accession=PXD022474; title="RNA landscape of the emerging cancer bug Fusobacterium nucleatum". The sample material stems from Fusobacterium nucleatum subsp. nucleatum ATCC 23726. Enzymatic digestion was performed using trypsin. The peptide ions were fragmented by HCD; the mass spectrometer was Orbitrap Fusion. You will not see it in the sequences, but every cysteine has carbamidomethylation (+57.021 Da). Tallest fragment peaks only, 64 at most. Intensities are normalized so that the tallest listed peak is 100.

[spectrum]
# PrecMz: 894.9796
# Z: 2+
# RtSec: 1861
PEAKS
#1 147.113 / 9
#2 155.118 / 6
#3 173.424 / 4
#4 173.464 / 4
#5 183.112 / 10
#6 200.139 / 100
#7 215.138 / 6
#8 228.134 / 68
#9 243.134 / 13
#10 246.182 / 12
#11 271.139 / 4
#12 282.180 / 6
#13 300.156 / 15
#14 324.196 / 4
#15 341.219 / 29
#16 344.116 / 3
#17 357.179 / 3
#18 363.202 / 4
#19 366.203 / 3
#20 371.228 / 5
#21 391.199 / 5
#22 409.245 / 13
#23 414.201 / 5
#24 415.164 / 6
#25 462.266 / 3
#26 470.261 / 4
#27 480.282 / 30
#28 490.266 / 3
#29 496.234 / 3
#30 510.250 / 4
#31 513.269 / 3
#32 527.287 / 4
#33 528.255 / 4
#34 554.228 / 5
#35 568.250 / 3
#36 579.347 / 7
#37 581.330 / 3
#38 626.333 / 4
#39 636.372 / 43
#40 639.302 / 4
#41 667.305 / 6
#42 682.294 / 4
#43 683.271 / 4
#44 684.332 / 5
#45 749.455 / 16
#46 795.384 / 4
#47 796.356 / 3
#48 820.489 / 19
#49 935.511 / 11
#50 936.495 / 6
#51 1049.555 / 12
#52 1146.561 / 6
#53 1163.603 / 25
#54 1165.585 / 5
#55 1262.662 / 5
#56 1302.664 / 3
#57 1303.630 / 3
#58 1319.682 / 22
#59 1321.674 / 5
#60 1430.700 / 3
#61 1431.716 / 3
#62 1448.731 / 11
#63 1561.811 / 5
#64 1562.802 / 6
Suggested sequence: NILEGVNNDAIGVAYVK
Chance of being right: 99%
Other candidates: none found
PTMs: none; Elemental formula: C79H129N21O26; Calculated mass: 1787.9418 Da; Mass error: +1.6 ppm; Explained intensity: 80%; Bond coverage: 15 of 16; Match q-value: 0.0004; From protein: Fe(3+) ions import ATP-binding protein FbpC (fbpC, Q8RGC8); Protein positions: 355-371; Order not fixed by the main ion series: N1-I2
Interpreted peaks: 147.113: y1, 246.182: y2, 409.245: y3, 480.282: y4, 579.347: y5, 636.372: y6, 749.455: y7, 820.489: y8, 935.511: y9, 1049.555: y10, 1163.603: y11, 1262.662: y12, 1319.682: y13, 1448.731: y14, 1561.811: y15, 228.134: b2, 341.219: b3, 470.261: b4, 527.287: b5, 1146.561: y11-NH3, 1302.664: y13-NH3, 1430.700: y14-H2O, 1431.716: y14-NH3, 324.196: b3-NH3, 510.250: b5-NH3, 200.139: a2, 215.138: int(LE-CO), 243.134: int(LE), 271.139: int(GVN), 300.156: int(LEG), 357.179: int(DAIG), 391.199: int(GVAY), 414.201: int(NDAI), 1562.802: y15 iso1